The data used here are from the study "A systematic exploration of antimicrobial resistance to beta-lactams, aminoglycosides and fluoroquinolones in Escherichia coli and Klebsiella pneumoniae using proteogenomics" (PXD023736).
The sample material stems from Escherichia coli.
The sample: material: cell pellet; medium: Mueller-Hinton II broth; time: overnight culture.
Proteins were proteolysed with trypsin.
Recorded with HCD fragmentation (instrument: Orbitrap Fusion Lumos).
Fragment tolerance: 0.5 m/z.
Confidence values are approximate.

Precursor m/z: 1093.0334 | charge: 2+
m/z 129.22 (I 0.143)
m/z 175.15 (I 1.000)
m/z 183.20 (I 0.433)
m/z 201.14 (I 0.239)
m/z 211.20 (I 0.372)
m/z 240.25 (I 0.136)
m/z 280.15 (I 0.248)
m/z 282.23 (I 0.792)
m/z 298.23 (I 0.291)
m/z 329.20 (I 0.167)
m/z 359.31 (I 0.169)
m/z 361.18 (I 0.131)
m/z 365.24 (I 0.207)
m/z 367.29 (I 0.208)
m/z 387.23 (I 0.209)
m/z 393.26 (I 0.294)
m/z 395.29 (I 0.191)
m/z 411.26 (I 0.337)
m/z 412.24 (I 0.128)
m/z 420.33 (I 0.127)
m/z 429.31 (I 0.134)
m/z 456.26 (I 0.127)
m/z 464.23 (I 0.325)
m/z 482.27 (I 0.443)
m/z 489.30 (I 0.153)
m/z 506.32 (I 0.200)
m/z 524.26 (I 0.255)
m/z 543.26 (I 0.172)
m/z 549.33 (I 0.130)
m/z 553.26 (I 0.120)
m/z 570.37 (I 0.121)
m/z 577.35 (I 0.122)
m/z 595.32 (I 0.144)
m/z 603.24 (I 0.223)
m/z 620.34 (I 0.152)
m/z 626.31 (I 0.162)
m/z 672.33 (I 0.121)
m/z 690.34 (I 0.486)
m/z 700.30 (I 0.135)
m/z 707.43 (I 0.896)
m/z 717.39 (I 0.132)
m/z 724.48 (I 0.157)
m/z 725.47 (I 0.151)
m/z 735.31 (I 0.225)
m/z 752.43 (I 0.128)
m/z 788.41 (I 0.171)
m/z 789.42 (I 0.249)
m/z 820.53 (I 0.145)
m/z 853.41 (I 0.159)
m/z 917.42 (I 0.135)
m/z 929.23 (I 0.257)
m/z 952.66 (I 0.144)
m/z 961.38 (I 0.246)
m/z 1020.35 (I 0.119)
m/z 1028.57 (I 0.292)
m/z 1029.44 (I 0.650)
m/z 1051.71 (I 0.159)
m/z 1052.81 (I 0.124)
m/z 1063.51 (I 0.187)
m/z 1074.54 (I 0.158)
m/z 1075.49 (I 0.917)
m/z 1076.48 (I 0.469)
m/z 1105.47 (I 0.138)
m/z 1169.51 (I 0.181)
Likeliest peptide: EAPLAIELDHDKVM(ox)NM(ox)QAK, 0.99
Elemental formula: C92H153N25O32S2
Precursor error: -1.5 ppm
Intensity explained: 25%
Cleavages seen: 9 of 18
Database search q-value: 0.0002
Protein: Large ribosomal subunit protein bL25 (rplY, P68919)
Residues: 35-53
Order not fixed by the main ion series: L8-D9, H10-K12, V13-K19
Peak annotations: 853.41 [y7+], 1028.57 [y18++], 201.14 [b2+], 298.23 [b3+], 411.26 [b4+], 482.27 [b5+], 595.32 [b6+], 724.48 [b7+], 952.66 [b9+], 129.22 [y1-H2O+], 329.20 [y3-NH3+], 183.20 [b2-H2O+], 280.15 [b3-H2O+], 393.26 [b4-H2O+], 464.23 [b5-H2O+], 577.35 [b6-H2O+], 412.24 [b4+ isotope]